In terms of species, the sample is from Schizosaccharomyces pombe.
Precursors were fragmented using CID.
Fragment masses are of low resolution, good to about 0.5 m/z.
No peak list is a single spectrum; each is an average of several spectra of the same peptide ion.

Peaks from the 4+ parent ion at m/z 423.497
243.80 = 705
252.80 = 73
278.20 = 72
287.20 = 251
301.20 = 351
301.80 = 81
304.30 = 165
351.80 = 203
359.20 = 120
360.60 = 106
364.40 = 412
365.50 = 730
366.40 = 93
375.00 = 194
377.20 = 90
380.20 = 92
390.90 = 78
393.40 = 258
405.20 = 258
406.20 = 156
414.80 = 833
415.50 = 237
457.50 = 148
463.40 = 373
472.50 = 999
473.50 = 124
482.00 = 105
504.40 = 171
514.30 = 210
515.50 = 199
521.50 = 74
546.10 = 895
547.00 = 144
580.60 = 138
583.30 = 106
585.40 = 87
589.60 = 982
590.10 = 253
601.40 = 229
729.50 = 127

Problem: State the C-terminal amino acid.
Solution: Lysine, K.

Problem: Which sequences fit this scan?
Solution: FRPLSFDVPKPLFK
Confidence: firm, 99%

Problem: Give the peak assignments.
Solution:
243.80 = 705 none
252.80 = 73 y4(2+)
278.20 = 72 none
287.20 = 251 b2-17
301.20 = 351 b5(2+)
301.80 = 81 none
304.30 = 165 b2
351.80 = 203 none
359.20 = 120 none
360.60 = 106 none
364.40 = 412 y9(3+)
365.50 = 730 y6(2+)
366.40 = 93 none
375.00 = 194 b6(2+)
377.20 = 90 none
380.20 = 92 none
390.90 = 78 none
393.40 = 258 none
405.20 = 258 none
406.20 = 156 none
414.80 = 833 y7(2+)
415.50 = 237 none
457.50 = 148 none
463.40 = 373 y12(3+) or y8-18(2+)
472.50 = 999 y8(2+)
473.50 = 124 none
482.00 = 105 b8(2+)
504.40 = 171 y4
514.30 = 210 b4
515.50 = 199 none
521.50 = 74 b9-18(2+)
546.10 = 895 y9(2+)
547.00 = 144 none
580.60 = 138 none
583.30 = 106 b5-18
585.40 = 87 none
589.60 = 982 y10(2+)
590.10 = 253 none
601.40 = 229 b5
729.50 = 127 y6

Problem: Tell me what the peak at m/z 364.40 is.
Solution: Peak m/z 364.40 -> y9(3+): the last 9 residues (FDVPKPLFK), charge 3+.

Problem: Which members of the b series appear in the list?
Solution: b2, b4, b5, b6 and b8.

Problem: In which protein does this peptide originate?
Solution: Probable mannose-1-phosphate guanyltransferase (SPBC13G1.02, O60064), residues 18 to 31.